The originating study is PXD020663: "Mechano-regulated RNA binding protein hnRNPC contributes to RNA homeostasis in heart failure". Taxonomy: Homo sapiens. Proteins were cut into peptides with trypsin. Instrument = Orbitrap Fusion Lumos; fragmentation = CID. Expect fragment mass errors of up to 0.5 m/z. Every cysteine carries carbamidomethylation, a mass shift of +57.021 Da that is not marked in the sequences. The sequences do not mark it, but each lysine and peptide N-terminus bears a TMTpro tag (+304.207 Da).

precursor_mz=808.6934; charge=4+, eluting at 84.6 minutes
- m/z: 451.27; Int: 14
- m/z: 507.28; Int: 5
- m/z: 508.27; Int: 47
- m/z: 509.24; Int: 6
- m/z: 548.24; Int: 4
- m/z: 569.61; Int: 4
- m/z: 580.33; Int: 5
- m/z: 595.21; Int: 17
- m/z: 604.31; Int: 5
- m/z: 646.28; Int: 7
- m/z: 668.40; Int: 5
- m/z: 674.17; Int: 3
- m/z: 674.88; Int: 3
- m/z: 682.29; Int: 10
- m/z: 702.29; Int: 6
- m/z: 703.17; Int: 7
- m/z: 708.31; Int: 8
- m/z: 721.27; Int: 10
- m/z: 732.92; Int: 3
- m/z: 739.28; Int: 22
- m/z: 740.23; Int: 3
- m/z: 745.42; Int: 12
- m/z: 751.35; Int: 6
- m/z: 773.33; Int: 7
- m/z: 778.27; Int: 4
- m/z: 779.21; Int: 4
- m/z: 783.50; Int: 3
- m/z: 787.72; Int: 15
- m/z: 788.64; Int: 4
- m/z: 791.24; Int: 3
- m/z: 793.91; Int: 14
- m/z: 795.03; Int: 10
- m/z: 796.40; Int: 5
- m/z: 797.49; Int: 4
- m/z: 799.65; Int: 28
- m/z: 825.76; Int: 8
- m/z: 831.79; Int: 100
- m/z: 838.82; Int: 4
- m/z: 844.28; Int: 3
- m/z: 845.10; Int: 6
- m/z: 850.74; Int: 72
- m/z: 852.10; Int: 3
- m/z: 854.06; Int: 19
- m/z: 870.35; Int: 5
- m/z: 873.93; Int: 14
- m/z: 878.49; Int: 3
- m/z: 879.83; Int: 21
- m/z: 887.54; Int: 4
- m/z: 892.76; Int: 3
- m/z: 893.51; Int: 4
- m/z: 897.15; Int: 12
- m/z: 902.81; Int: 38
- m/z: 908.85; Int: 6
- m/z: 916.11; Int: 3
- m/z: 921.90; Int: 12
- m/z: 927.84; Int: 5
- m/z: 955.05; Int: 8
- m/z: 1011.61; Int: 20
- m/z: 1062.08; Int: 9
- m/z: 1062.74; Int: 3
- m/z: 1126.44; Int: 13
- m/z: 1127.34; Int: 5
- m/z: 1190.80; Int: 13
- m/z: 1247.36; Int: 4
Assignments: y1 = 451.27 | y2 = 508.27 | y3 = 595.21 | y4 = 682.29 | y5 = 739.28 | b2 = 548.24 | b5 2+ = 604.31 | b9 2+ = 854.06 | b11 2+ = 955.05 | b12 2+ = 1011.61 | b13 2+ = 1062.08 | b15 2+ = 1190.80 | y5-H2O = 721.27 | y18 2+ or b14 2+ = 1126.44 | y2 isotope = 509.24 | y5 isotope = 740.23
Sequence: ENKNLQEEISDLTEQLGSSGK (confident)
Formula: C119[13C]21H234N30[15N]6O49; Theoretical neutral mass: 3230.7452 Da; Precursor error: -0.2 ppm; Share of listed intensity explained: 30%; Bonds covered: 12 of 20; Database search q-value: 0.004; Protein's organism: Homo sapiens; Residues the ladder does not order: E1-N2, K3-L5, Q6-I9, S10-D11, E14-Q15